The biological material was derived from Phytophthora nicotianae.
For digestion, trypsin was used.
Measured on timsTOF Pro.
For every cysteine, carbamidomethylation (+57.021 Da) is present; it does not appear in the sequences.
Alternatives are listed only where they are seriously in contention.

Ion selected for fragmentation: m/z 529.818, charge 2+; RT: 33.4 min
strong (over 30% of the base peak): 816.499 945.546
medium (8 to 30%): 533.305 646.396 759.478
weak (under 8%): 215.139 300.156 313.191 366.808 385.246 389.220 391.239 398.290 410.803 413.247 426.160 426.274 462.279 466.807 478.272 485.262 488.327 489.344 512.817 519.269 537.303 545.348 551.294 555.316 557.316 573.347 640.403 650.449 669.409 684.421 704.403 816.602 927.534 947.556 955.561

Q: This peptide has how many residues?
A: Residues: 10.

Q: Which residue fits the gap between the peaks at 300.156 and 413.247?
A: The peaks are 113.091 apart, matching leucine or isoleucine (L/I) with residue mass 113.084.

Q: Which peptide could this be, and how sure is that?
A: LEGLLAAFPK
Reliability: confident
Alternative assignments: -

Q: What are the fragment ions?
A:
* 816.50 = y8
* 945.55 = y9
* 533.31 = y5
* 646.40 = y6
* 759.48 = y7
* 385.25 = a4
* 300.16 = b3
* 215.14 = a2
* 462.28 = y4
* 391.24 = y3
* 413.25 = b4
* 927.53 = y9-H2O

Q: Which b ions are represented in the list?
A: b3 and b4.

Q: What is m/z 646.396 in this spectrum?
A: The ion y6 gives the peak at m/z 646.396; it corresponds to the last 6 residues (LAAFPK), charge 1+.

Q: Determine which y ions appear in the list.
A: y3, y4, y5, y6, y7, y8 and y9.